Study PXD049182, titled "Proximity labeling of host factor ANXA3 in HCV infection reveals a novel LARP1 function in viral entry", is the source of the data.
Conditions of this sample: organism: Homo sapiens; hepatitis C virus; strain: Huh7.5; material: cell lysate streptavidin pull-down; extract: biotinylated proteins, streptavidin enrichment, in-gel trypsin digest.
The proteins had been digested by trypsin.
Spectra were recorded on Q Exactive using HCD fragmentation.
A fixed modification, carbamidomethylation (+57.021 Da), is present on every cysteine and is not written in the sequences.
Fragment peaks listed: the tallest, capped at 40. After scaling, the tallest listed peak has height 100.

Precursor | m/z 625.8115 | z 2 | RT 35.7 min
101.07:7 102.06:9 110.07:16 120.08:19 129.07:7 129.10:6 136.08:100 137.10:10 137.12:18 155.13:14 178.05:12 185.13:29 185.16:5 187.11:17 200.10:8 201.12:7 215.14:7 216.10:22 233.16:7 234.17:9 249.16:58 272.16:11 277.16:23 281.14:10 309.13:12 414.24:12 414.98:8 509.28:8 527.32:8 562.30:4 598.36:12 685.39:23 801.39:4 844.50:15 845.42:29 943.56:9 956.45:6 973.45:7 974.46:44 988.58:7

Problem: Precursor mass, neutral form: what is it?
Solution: 1249.608 Da [(m/z − 1.00728) × 2].

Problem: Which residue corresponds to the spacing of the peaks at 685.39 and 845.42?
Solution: Observed 160.03, residue mass 160.03, matched to cysteine (C) with carbamidomethylation.

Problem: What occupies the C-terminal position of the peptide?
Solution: R, arginine.

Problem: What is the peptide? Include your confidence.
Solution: YLECSALTQR(+10)
Confidence: 0.99

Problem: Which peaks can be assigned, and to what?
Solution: 185.13 = y1; 414.24 = y3; 527.32 = y4; 598.36 = y5; 685.39 = y6; 845.42 = y7; 974.46 = y8; 277.16 = b2; 956.45 = y8-H2O; 249.16 = a2; 215.14 = int LT; 272.16 = int SAL; 101.07 = immonium Q; 102.06 = immonium E; 136.08 = immonium Y

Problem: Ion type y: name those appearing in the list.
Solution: y1, y3, y4, y5, y6, y7 and y8.